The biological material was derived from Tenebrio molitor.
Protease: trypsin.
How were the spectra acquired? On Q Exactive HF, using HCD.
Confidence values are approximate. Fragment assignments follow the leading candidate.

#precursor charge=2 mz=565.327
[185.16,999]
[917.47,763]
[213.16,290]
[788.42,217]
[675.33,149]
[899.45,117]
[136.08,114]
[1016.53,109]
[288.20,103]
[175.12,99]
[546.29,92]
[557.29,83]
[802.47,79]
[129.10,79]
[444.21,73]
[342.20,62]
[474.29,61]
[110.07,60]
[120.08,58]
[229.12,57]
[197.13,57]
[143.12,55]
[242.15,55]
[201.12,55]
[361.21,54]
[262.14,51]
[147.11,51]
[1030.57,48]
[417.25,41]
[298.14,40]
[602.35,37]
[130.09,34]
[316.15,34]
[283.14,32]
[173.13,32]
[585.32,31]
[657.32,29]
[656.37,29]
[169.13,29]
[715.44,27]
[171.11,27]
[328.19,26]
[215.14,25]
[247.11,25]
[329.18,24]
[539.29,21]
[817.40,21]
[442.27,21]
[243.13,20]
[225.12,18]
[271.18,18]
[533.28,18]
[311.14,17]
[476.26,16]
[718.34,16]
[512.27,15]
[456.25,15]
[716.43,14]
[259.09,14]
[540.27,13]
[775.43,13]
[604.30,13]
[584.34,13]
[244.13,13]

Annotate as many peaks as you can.
m/z 147.11: y1+ +K
m/z 262.14: y2+ +D
m/z 361.21: y3+ +V
m/z 474.29: y4+ +L
m/z 602.35: y5+ +Q
m/z 715.44: y6+ +L
m/z 802.47: y7+ +S
m/z 1030.57: y9+ +ID
m/z 213.16: b2+ +VI
m/z 328.19: b3+ +D
m/z 656.37: b6+ +SLQ
m/z 129.10: y1-H2O+
m/z 130.09: y1-NH3+
m/z 244.13: y2-H2O+
m/z 584.34: y5-H2O+
m/z 585.32: y5-NH3+
m/z 185.16: a2+
m/z 298.14: internal IDS-H2O
m/z 316.15: internal IDS
m/z 329.18: internal SLQ
m/z 442.27: internal SLQL
m/z 444.21: internal DSLQ
m/z 456.25: internal QLVD

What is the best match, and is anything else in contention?
VIDSLQLVDK [99%]

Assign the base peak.
m/z: 185.16 | Ion: a2+ | Description: the first 2 residues (VI), charge 1+, minus CO

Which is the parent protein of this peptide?
1-Cys peroxiredoxin (GEV33_013510, A0A8J6H714), residues 160 to 169.

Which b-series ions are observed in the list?
b2, b3 and b6.